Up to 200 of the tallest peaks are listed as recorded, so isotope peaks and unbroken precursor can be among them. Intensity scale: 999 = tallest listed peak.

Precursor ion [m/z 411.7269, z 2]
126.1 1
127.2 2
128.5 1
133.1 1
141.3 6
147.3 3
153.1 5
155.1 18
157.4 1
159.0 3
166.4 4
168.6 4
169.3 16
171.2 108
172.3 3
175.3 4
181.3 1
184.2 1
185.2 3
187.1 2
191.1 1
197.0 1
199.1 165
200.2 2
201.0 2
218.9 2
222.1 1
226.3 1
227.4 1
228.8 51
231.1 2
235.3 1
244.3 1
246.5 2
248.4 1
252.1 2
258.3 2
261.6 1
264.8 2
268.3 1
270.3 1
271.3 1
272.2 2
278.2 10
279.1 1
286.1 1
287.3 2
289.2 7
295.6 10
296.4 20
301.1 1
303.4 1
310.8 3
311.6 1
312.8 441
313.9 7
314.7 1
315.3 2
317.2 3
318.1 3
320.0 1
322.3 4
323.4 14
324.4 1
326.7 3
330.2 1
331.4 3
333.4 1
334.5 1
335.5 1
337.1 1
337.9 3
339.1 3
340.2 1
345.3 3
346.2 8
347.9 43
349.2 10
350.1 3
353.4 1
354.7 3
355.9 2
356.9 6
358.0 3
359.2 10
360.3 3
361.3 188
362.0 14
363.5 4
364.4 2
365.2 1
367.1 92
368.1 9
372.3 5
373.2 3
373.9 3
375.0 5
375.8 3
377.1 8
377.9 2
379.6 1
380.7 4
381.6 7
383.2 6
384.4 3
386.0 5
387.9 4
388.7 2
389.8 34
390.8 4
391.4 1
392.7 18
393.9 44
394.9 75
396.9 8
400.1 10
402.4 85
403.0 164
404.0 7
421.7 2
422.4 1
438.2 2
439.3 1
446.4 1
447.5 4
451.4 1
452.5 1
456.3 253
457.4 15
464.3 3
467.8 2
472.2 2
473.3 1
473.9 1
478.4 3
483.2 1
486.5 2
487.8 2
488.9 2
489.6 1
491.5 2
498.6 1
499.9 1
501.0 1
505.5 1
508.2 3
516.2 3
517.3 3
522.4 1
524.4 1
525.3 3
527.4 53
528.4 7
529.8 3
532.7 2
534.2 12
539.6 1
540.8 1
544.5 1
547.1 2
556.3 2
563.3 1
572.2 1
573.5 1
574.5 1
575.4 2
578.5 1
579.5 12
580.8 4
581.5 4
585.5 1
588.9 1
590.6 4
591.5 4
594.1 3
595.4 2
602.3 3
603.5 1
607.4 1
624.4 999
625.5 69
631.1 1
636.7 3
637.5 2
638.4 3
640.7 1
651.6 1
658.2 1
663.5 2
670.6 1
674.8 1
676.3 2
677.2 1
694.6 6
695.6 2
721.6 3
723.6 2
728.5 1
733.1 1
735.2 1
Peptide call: TPPAPPSR
Confidence: 99%
Other candidates: n/a
Modified residues: none | Precursor error: -0.4 ppm | Explained intensity: 76% | Cleavages seen: 4 of 7 | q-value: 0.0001 | Precursor neutral mass: 821.439 Da
Fragment matches: a2 (171.2), b2 (199.1), y4^2+ (228.8), b3 (296.4), y6^2+ (312.8), y7^2+ (361.3), b4 (367.1), b4 M+1 (368.1), prec-H2O^2+ (403.0), y4 (456.3), y4 M+1 (457.4), y5 (527.4), y5 M+1 (528.4), y6 (624.4), y6 M+1 (625.5)

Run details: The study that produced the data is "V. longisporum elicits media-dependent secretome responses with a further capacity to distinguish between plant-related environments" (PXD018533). Sample origin: Verticillium longisporum. Recorded for this sample: strain: Vl43; material: culture supernatant (exoproteome); medium: simulated xylem medium; time: 4 days in test medium after 4 days pre-culture. Protease for the digest: trypsin. Spectra from LTQ Orbitrap Velos, fragmentation method CID. Fragment masses are of low resolution, good to about 0.5 m/z.